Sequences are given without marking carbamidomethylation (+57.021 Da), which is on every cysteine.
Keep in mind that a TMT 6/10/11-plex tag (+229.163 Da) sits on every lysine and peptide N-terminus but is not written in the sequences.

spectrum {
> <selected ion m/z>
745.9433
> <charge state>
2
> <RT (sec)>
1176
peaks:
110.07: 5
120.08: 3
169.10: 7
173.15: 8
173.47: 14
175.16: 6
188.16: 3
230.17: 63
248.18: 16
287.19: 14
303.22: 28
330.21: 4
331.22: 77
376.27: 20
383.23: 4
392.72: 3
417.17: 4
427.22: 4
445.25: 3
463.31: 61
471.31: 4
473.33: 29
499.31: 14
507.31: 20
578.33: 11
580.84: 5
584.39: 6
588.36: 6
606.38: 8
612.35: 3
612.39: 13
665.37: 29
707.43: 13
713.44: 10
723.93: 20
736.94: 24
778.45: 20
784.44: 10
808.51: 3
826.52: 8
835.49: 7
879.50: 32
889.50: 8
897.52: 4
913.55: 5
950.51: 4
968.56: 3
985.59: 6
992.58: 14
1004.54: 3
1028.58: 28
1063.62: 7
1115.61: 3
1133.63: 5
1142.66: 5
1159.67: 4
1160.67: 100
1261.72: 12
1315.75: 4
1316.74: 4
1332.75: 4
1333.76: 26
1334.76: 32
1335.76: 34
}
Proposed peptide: TPALTLSDSK
Probability correct: 99%
Other candidates: n/a
PTMs: only the fixed ones
Mass error: -2.5 ppm
Bond coverage: 9 of 9
Measured neutral mass: 1489.872 Da
Order not fixed by the main ion series: none
Peak annotations:
376.27 → y1
463.31 → y2
578.33 → y3
665.37 → y4
778.45 → y5
879.50 → y6
992.58 → y7
1063.62 → y8
1160.67 → y9
580.84 → y9++
331.22 → b1
499.31 → b3
612.39 → b4
713.44 → b5
826.52 → b6
913.55 → b7
1028.58 → b8
1115.61 → b9
1142.66 → y9-H2O
808.51 → b6-H2O
303.22 → a1
471.31 → a3
584.39 → a4
736.94 → precursor-H2O++
169.10 → internal PA
383.23 → internal PALT
230.17 → cleaved tag

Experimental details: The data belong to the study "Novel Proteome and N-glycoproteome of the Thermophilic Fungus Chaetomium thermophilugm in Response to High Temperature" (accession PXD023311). Derived from Thermochaetoides thermophila. Sample conditions: strain: CGMCC 3.17990; material: mycelium; medium: CCM medium; time: 3 days growth; temperature: 30, 50 and 55 °C mixed in one TMT set; fraction: 9. Proteins were cut into peptides with trypsin. Instrument: Q Exactive Plus; fragmentation: HCD.